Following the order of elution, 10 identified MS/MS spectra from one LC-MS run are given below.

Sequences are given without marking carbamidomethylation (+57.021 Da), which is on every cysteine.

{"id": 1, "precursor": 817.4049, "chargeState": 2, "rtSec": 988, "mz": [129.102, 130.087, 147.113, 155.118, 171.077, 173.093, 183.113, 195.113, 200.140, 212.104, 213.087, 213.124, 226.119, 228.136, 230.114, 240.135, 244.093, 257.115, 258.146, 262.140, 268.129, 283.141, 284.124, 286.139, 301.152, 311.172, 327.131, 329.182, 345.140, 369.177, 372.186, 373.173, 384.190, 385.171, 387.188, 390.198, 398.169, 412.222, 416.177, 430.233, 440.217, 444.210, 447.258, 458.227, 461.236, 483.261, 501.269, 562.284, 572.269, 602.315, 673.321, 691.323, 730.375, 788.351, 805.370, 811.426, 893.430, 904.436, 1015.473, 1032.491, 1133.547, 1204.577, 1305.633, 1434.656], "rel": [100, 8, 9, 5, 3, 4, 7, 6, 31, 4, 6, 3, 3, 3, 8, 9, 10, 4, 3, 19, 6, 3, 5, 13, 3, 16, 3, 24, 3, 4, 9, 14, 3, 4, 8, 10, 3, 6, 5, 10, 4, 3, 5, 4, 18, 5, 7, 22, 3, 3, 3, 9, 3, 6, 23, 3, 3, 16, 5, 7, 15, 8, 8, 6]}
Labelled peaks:
| m/z | ion |
|---|---|
| 147.113 | y1 +K |
| 262.140 | y2 +D |
| 390.198 | y3 +Q |
| 461.236 | y4 +A |
| 562.284 | y5 +T |
| 691.323 | y6 +E |
| 805.370 | y7 +N |
| 904.436 | y8 +V |
| 1032.491 | y9 +Q |
| 1133.547 | y10 +T |
| 1204.577 | y11 +A |
| 1305.633 | y12 +T |
| 1434.656 | y13 +E |
| 200.140 | b2 +AK |
| 329.182 | b3 +E |
| 430.233 | b4 +T |
| 501.269 | b5 +A |
| 602.315 | b6 +T |
| 730.375 | b7 +Q |
| 129.102 | y1-H2O |
| 130.087 | y1-NH3 |
| 372.186 | y3-H2O |
| 373.173 | y3-NH3 |
| 444.210 | y4-NH3 |
| 673.321 | y6-H2O |
| 788.351 | y7-NH3 |
| 1015.473 | y9-NH3 |
| 183.113 | b2-NH3 |
| 311.172 | b3-H2O |
| 412.222 | b4-H2O |
| 483.261 | b5-H2O |
| 811.426 | b8-H2O |
| 173.093 | internal-TA |
| 212.104 | internal-TQ-H2O |
| 228.136 | internal-QV |
| 230.114 | internal-TQ |
| 240.135 | internal-KE-H2O |
| 244.093 | internal-NE |
| 258.146 | internal-KE |
| 283.141 | internal-ATQ-H2O |
| 301.152 | internal-ATQ |
| 327.131 | internal-NET-H2O |
| 345.140 | internal-NET |
| 416.177 | internal-NETA |
Putative peptide: AKETATQVNETAQDK [99%]
Modified residues: none
Organism: Proteus mirabilis
Observed mass: 1632.795 Da
Order not fixed by the main ion series: A1-K2

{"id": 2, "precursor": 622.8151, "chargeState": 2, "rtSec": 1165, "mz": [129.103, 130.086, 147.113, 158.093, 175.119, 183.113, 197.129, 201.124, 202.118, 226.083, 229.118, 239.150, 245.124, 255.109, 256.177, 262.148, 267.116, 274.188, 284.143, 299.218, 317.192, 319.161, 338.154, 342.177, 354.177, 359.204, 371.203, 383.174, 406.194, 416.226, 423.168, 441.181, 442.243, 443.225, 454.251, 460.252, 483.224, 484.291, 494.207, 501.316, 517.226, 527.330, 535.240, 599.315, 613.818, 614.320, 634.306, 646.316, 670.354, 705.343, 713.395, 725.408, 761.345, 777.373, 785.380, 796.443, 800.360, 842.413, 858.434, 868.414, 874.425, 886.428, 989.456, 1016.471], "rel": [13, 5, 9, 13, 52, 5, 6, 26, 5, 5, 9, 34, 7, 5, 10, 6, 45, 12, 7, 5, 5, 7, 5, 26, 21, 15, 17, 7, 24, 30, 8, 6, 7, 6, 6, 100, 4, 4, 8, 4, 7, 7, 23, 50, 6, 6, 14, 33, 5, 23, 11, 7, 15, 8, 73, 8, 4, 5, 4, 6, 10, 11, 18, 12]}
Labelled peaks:
| m/z | ion |
|---|---|
| 175.119 | y1 +R |
| 262.148 | y2 +S |
| 359.204 | y3 +P |
| 460.252 | y4 +T |
| 646.316 | y6 +AD |
| 761.345 | y7 +D |
| 874.425 | y8 +I |
| 989.456 | y9 +D |
| 256.177 | b2 +VR |
| 371.203 | b3 +D |
| 484.291 | b4 +I |
| 599.315 | b5 +D |
| 670.354 | b6 +A |
| 785.380 | b7 +D |
| 886.428 | b8 +T |
| 158.093 | y1-NH3 |
| 245.124 | y2-NH3 |
| 342.177 | y3-NH3 |
| 442.243 | y4-H2O |
| 443.225 | y4-NH3 |
| 239.150 | b2-NH3 |
| 354.177 | b3-NH3 |
| 868.414 | b8-H2O |
| 858.434 | a8 |
| 201.124 | internal-DI-CO |
| 229.118 | internal-DI |
Putative peptide: VRDIDADTPSR [99%]
Modified residues: none
Organism: Proteus mirabilis
Observed mass: 1243.616 Da
Order not fixed by the main ion series: V1-R2

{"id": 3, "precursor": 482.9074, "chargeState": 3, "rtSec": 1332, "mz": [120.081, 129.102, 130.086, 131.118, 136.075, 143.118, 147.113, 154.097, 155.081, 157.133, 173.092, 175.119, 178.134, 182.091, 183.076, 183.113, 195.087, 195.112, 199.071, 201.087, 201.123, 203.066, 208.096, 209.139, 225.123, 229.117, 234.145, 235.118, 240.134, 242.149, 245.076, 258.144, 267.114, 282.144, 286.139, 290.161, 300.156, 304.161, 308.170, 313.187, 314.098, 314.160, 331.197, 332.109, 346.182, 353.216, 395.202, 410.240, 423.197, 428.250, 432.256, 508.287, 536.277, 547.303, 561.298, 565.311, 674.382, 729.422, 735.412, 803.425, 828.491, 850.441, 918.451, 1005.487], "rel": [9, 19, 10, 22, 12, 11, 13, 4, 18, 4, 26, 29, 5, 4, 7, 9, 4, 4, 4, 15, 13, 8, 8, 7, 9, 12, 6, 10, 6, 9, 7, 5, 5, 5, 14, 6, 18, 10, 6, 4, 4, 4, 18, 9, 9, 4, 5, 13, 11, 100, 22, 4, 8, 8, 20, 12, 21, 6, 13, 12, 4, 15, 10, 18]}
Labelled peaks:
| m/z | ion |
|---|---|
| 175.119 | y1 +R |
| 304.161 | y2 +E |
| 432.256 | y3 +K |
| 561.298 | y4 +E |
| 674.382 | y5 +L |
| 803.425 | y6 +E |
| 918.451 | y7 +D |
| 1005.487 | y8 +S |
| 242.149 | b2 +LQ |
| 313.187 | b3 +A |
| 225.123 | b2-NH3 |
| 314.098 | internal-ESD-H2O |
| 332.109 | internal-ESD |
Putative peptide: LQAESDELEKER [99%]
Modified residues: none
Organism: Proteus mirabilis
Observed mass: 1445.700 Da
Order not fixed by the main ion series: L1-Q2
Another precursor seems to contribute: LDGIHPPSK, 2+, precursor 482.27. Ions: y1 147.113, b2 229.117, y2 234.145, b3 286.139, y3 331.197, y4 428.250, y5 565.311, y7 735.412, y8 850.441

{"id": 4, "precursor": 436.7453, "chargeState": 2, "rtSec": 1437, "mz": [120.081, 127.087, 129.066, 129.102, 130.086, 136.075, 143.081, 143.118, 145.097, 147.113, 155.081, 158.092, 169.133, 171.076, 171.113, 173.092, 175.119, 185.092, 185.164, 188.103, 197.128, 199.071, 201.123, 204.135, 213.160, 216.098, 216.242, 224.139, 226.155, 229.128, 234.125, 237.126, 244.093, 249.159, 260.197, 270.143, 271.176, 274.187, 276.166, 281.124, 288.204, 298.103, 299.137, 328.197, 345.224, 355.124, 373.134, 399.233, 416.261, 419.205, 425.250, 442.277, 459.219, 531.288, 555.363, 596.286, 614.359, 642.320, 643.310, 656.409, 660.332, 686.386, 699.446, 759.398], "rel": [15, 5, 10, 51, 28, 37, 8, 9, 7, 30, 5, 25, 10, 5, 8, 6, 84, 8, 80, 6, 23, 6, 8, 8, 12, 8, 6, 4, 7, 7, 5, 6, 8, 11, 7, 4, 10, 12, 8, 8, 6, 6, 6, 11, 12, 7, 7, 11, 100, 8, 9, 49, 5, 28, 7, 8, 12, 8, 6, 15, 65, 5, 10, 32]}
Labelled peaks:
| m/z | ion |
|---|---|
| 175.119 | y1 +R |
| 288.204 | y2 +L |
| 345.224 | y3 +G |
| 416.261 | y4 +A |
| 531.288 | y5 +D |
| 660.332 | y6 +E |
| 759.398 | y7 +V |
| 213.160 | b2 +IV |
| 158.092 | y1-NH3 |
| 271.176 | y2-NH3 |
| 328.197 | y3-NH3 |
| 399.233 | y4-NH3 |
| 642.320 | y6-H2O |
| 643.310 | y6-NH3 |
| 185.164 | a2 |
| 129.066 | internal-AG |
| 143.118 | internal-GL-CO |
| 171.113 | internal-GL |
| 244.093 | internal-DAG |
| 373.134 | internal-EDAG |
Putative peptide: IVEDAGLR [99%]
Modified residues: none
Organism: Proteus mirabilis
Observed mass: 871.476 Da
Order not fixed by the main ion series: none

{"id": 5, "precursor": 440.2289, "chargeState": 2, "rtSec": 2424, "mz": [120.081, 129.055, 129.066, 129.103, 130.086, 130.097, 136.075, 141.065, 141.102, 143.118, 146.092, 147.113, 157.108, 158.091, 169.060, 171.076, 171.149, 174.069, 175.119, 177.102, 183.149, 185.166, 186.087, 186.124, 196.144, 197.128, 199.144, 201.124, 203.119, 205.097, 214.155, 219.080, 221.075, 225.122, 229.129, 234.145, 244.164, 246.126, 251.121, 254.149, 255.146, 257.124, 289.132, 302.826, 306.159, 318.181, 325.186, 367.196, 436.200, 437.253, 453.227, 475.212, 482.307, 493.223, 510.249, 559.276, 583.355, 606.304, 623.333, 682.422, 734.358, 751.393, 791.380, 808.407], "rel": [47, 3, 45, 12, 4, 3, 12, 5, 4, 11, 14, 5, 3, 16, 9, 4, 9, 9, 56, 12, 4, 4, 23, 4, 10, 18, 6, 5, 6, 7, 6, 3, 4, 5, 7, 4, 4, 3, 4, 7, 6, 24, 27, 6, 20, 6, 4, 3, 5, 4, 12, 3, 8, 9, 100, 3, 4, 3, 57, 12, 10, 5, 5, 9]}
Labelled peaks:
| m/z | ion |
|---|---|
| 175.119 | y1 +R |
| 306.159 | y2 +M |
| 453.227 | y3 +F |
| 510.249 | y4 +G |
| 623.333 | y5 +L |
| 751.393 | y6 +Q |
| 808.407 | y7 +G |
| 129.066 | b2 +AG |
| 257.124 | b3 +Q |
| 157.108 | y1-H2O |
| 158.091 | y1-NH3 |
| 289.132 | y2-NH3 |
| 436.200 | y3-NH3 |
| 493.223 | y4-NH3 |
| 606.304 | y5-NH3 |
| 734.358 | y6-NH3 |
| 791.380 | y7-NH3 |
| 229.129 | a3 |
| 177.102 | internal-GF-CO |
| 186.087 | internal-GQ |
| 205.097 | internal-GF |
| 318.181 | internal-LGF |
| 120.081 | imm. F |
Putative peptide: AGQLGFMR [99%]
Modified residues: none
Organism: Proteus mirabilis
Observed mass: 878.443 Da
Order not fixed by the main ion series: none

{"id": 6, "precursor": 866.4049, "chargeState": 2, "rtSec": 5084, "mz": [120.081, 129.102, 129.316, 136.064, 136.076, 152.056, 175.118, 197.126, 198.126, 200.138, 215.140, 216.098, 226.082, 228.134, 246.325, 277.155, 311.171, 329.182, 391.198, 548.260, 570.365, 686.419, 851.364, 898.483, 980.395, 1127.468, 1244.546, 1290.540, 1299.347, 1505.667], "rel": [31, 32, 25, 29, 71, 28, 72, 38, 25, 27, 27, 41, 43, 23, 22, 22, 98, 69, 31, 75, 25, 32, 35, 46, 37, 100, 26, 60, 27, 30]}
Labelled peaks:
| m/z | ion |
|---|---|
| 175.118 | y1 +R |
| 548.260 | y4 +NQM |
| 851.364 | y7 +TSD |
| 1127.468 | y9 +FE |
| 1290.540 | y10 +Y |
| 215.140 | b2 +LT |
| 329.182 | b3 +N |
| 197.126 | b2-H2O |
| 311.171 | b3-H2O |
| 200.138 | internal-NL-CO |
| 216.098 | internal-TN |
| 228.134 | internal-NL |
| 277.155 | internal-LY |
| 391.198 | internal-NLY |
| 120.081 | imm. F |
| 136.076 | imm. Y |
Putative peptide: LTNLYFETSDNQMR [99%]
Modified residues: none
Organism: Proteus mirabilis
Observed mass: 1730.795 Da
Order not fixed by the main ion series: L1-T2, F6-E7, T8-D10, N11-M13

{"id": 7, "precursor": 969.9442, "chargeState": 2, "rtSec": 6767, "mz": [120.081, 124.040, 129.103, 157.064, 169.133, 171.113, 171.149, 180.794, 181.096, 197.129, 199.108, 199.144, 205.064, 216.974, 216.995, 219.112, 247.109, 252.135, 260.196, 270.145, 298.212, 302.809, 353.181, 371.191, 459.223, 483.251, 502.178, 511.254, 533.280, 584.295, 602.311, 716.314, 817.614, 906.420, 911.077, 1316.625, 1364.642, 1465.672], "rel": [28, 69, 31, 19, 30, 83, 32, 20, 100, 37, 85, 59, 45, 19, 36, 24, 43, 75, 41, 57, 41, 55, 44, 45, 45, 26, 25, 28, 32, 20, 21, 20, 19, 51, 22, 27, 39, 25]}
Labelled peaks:
| m/z | ion |
|---|---|
| 260.196 | y2 +IK |
| 906.420 | y8 |
| 1364.642 | y12 |
| 1465.672 | y13 +T |
| 205.064 | b2 +GM(+15.99) |
| 129.103 | y1-H2O |
| 120.081 | imm. F |
Putative peptide: GM(+15.99)PTATPVFDGAEEMEIK [90%]
Modified residues: oxidation on M2
Organism: Proteus mirabilis
Observed mass: 1937.874 Da
Order not fixed by the main ion series: G1-M2, P3-A5, P7-D10, G11-E16, I17-K18

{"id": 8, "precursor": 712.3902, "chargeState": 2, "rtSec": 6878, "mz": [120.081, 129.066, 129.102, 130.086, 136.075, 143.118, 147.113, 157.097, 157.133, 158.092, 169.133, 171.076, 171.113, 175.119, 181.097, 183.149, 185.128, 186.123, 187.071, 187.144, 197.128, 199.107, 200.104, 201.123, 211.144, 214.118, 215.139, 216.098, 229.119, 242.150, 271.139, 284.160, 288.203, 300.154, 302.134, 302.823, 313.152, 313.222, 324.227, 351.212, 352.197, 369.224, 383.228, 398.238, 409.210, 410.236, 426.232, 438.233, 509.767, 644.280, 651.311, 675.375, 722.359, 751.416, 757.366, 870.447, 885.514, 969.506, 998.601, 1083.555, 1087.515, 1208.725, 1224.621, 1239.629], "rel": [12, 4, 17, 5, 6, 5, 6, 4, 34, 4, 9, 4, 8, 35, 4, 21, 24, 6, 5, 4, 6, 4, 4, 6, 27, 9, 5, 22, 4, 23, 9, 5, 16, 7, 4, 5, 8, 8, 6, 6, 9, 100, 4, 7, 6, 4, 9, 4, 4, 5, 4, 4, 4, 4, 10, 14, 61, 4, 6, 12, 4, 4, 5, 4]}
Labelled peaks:
| m/z | ion |
|---|---|
| 175.119 | y1 +R |
| 369.224 | y3 +PP |
| 644.280 | y5 +CD |
| 757.366 | y6 +L |
| 870.447 | y7 +L |
| 969.506 | y8 +V |
| 1083.555 | y9 +N |
| 185.128 | b2 +AL |
| 242.150 | b3 +G |
| 158.092 | y1-NH3 |
| 351.212 | y3-H2O |
| 352.197 | y3-NH3 |
| 438.233 | b5-NH3 |
| 157.133 | a2 |
| 129.102 | internal-GV-CO |
| 143.118 | internal-LG-CO |
| 157.097 | internal-GV |
| 171.113 | internal-LG |
| 186.123 | internal-VN-CO |
| 214.118 | internal-VN |
| 271.139 | internal-GVN |
Putative peptide: ALGVNVLLCDPPR [99%]
Modified residues: only the fixed ones
Organism: Proteus mirabilis
Observed mass: 1422.766 Da
Order not fixed by the main ion series: A1-L2, C9-D10
Another precursor seems to contribute: TNPLIPITAISQR, 2+, precursor 712.42. Ions: b2 216.098, b3 313.152, b4 426.232, y6 675.375, y8 885.514, y9 998.601

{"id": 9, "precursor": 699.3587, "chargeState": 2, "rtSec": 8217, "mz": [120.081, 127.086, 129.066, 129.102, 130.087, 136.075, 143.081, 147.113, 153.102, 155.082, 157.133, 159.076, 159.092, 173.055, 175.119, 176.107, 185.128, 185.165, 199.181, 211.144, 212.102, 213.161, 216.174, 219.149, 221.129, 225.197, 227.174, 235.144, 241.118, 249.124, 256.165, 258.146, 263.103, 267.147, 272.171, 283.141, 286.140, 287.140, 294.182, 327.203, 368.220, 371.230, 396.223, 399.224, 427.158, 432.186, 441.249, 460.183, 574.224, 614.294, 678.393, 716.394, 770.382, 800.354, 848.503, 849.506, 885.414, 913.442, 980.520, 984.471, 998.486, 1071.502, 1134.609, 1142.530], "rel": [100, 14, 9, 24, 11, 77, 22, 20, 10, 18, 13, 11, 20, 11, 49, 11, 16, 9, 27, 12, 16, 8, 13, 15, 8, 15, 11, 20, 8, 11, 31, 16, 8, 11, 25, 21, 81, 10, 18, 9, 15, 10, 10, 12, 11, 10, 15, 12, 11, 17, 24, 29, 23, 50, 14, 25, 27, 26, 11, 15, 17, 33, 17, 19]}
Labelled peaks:
| m/z | ion |
|---|---|
| 175.119 | y1 +R |
| 614.294 | y4 +YFE |
| 800.354 | y6 +GE |
| 913.442 | y7 +L |
| 984.471 | y8 +A |
| 1071.502 | y9 +S |
| 1142.530 | y10 +A |
| 143.081 | b2 +AA |
| 256.165 | b3 +L |
| 327.203 | b4 +A |
| 287.140 | y2-NH3 |
| 396.223 | b5-H2O |
| 120.081 | imm. F |
| 136.075 | imm. Y |
Putative peptide: AALASALGEYFER [99%]
Modified residues: none
Organism: Proteus mirabilis
Observed mass: 1396.703 Da
Order not fixed by the main ion series: G8-E9, Y10-E12
Another precursor seems to contribute: GDILIDGGNTFFK, 2+, precursor 698.86. Ions: y1 147.113, b2 173.055, b3 286.140, y2 294.182, b4 399.224, y3 441.249, y7 770.382, y8 885.414, y9 998.486

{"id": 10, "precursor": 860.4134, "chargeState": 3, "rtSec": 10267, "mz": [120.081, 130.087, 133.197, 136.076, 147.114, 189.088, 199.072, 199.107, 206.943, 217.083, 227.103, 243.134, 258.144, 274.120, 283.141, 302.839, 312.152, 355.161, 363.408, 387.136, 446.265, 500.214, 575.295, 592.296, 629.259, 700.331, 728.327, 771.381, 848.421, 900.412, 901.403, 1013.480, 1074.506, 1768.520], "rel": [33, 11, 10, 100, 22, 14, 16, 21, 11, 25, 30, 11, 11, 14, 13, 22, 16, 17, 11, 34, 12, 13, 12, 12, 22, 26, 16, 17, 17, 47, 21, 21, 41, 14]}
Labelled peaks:
| m/z | ion |
|---|---|
| 147.114 | y1 +K |
| 446.265 | y4 +VAE |
| 575.295 | y5 +E |
| 848.421 | y7 +CL |
| 1074.506 | y9 +PE |
| 199.107 | b2 +TP |
| 700.331 | b6 |
| 771.381 | b7 +A |
| 900.412 | b8 +E |
| 1013.480 | b9 +I |
| 130.087 | y1-NH3 |
| 258.144 | y2-H2O |
| 189.088 | internal-ES-CO |
| 199.072 | internal-ES-H2O |
| 217.083 | internal-ES |
| 227.103 | internal-PE |
| 243.134 | internal-EI |
| 274.120 | internal-CL |
| 355.161 | internal-PEQ |
| 387.136 | internal-PEC |
| 500.214 | internal-PECL |
| 629.259 | internal-PECLE |
| 728.327 | internal-PECLEV |
| 136.076 | imm. Y |
Putative peptide: TPEQLMAEIESLYPECLEVAEK [90%]
Modified residues: only the fixed ones
Organism: Proteus mirabilis
Observed mass: 2578.218 Da
Order not fixed by the main ion series: T1-P2, E3-M6, E10-Y13, P14-E15, C16-L17, V19-E21

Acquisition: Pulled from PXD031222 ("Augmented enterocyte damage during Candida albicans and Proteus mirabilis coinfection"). Organisms in this study: Candida albicans and Proteus mirabilis HI4320. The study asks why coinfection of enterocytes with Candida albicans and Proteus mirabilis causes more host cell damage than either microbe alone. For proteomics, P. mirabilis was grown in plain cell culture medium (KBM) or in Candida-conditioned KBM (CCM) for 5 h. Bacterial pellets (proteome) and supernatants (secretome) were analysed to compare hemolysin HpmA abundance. Sample details: strain: HI4320; medium: KBM cell culture medium; treatment: none (unconditioned medium); time: 5 h. enzyme=trypsin. The instrument used was Q Exactive HF.